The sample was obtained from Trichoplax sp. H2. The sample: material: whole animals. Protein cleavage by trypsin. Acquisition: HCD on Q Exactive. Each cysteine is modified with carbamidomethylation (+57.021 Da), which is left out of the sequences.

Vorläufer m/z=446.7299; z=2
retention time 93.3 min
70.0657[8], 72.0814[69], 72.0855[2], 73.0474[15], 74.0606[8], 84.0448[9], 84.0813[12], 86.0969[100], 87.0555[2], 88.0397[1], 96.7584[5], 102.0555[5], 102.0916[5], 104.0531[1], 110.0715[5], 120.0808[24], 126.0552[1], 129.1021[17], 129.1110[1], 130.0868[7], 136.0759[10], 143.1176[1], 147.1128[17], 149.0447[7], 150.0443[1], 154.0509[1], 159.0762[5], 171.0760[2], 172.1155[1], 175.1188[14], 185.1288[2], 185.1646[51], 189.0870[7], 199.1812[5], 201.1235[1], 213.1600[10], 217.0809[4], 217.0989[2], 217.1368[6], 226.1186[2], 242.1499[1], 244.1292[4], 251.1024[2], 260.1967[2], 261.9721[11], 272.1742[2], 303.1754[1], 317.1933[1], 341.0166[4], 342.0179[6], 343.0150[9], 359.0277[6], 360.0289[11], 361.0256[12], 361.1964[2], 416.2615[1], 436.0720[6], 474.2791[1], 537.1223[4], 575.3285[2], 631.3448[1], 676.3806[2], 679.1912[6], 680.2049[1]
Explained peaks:
m/z 175.1188: y1 +R
m/z 361.1964: y2 +W
m/z 474.2791: y3 +L
m/z 575.3285: y4 +T
m/z 676.3806: y5 +T
m/z 217.0809: b2 +SE
m/z 189.0870: a2
m/z 74.0606: imm(T)
m/z 84.0448: imm(E-H2O)
m/z 86.0969: imm(L/I)
m/z 102.0555: imm(E)
Suggested sequence: SETTLWR
Est. probability: 98%
Mods: none
Chemical formula: C39H61N11O13
Precursor mass error: +0.2 ppm
Explained intensity: 28%
Bond coverage: 5 of 6
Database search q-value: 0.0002
Source protein: Nitric oxide synthase (TRIADDRAFT_19964, B3RI11)
Location: 348-354
Measured neutral mass: 891.445 Da
Stretches of unproven order: S1-E2